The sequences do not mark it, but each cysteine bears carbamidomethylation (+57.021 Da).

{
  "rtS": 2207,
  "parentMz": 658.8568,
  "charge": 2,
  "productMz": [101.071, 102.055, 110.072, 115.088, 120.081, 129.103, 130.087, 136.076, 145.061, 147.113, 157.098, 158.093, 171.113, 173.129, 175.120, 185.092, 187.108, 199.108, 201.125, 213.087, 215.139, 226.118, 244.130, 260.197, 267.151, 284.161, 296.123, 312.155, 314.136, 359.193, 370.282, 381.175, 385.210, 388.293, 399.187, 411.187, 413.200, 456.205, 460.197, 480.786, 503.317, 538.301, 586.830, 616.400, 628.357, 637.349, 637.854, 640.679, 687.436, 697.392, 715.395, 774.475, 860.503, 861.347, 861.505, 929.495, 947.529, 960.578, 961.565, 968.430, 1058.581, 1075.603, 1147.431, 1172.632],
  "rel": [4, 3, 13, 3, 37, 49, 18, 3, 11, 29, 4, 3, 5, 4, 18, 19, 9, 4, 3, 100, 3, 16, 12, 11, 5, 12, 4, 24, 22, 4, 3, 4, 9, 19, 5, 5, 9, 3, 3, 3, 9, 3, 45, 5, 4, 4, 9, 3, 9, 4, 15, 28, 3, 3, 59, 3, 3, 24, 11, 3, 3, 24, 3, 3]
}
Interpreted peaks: 147.113 y1+, 260.197 y2+, 388.293 y3+, 503.317 y4+, 616.400 y5+, 687.436 y6+, 774.475 y7+, 861.505 y8+, 960.578 y9+, 480.786 y9++, 1075.603 y10+, 538.301 y10++, 1172.632 y11+, 586.830 y11++, 145.061 b1+, 456.205 b4+, 129.103 y1-H2O+, 130.087 y1-NH3+, 370.282 y3-H2O+, 1058.581 y10-NH3+, 312.155 int(PDV), 359.193 int(SSAL), 399.187 int(PDVS)
ID: (+43.01)-TPDVSSALDKLK - high, 99%
Theoretical neutral mass: 1315.6983 Da
Source protein: Apolipoprotein C-I (APOC1, P02654)
Precursor neutral mass: 1315.699 Da

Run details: The specimen is from Homo sapiens. Recorded for this sample: material: lung tissue; clinical group: lung squamous cell carcinoma tumor; method: label-free LC-MS/MS, Q Exactive, basic reversed-phase fractionation; fraction: bRPLC fraction 07. MS/MS fragmentation: HCD.